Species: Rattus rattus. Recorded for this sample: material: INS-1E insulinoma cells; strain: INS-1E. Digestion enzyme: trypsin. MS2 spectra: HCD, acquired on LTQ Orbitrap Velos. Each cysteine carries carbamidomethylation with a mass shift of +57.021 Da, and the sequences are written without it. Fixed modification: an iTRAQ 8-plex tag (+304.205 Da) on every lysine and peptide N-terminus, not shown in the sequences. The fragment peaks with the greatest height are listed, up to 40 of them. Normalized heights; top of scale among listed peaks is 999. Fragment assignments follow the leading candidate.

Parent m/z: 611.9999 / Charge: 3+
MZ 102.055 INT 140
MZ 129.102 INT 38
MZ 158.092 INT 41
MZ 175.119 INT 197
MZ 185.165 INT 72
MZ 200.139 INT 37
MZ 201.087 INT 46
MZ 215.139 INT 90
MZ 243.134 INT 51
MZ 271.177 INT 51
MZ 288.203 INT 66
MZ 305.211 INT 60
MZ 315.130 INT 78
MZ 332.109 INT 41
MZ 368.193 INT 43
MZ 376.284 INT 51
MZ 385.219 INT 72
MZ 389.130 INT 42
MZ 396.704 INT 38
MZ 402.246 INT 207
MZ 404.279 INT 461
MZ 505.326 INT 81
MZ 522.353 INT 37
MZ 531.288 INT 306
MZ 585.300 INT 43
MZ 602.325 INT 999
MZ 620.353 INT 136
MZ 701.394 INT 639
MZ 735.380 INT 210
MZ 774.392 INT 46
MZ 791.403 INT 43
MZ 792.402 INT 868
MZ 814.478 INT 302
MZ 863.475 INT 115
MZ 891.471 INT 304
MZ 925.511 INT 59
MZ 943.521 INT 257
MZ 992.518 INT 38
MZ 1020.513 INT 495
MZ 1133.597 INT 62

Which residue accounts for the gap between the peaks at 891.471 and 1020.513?
Spacing 129.042 -> glutamate (E), residue mass 129.043.

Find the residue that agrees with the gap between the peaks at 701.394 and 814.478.
A gap of 113.084 fits leucine or isoleucine (L/I), residue mass 113.084.

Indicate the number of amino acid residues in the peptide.
Residues: 14.

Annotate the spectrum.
{"imm E": 102.055, "y1-NH3": 158.092, "y1": 175.119, "internal AE": 201.087, "internal EL-CO": 215.139, "internal EL": 243.134, "y2-NH3": 271.177, "y2": 288.203, "intact tag": 305.211, "internal AEN": 315.130, "internal TDD": 332.109, "a1": 376.284, "y3-NH3": 385.219, "internal TDDG": 389.130, "y3": 402.246, "b1": 404.279, "b2": 505.326, "y4": 531.288, "y5-NH3": 585.300, "y5": 602.325, "b3": 620.353, "y6": 701.394, "b4": 735.380, "b5-H2O": 774.392, "b5": 792.402, "y7": 814.478, "a6": 863.475, "b6": 891.471, "y8-H2O": 925.511, "y8": 943.521, "a7": 992.518, "b7": 1020.513, "b8": 1133.597}

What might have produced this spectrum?
VTDDGVELVAENLR
Match probability: 99%

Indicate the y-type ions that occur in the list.
y1, y2, y3, y4, y5, y6, y7 and y8.

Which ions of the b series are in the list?
b1, b2, b3, b4, b5, b6, b7 and b8.

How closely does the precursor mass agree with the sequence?
Expected m/z 612.0002; deviation -0.4 ppm.

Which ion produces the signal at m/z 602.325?
At m/z 602.325 the ion is y5, which denotes the last 5 residues (AENLR), charge 1+.